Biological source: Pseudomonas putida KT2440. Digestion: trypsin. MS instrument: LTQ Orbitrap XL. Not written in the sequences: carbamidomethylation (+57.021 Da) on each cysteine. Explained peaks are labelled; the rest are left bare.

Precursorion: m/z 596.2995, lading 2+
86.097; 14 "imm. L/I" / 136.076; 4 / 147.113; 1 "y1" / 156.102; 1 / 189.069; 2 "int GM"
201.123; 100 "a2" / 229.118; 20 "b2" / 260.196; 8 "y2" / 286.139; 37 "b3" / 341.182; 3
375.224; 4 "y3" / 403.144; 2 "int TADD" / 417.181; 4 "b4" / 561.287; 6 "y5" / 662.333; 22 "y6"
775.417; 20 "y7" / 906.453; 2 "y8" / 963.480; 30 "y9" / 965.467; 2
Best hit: DIGMITADDLK, likely or DIGMITEGDLK, long shot
Measured neutral mass: 1190.584 Da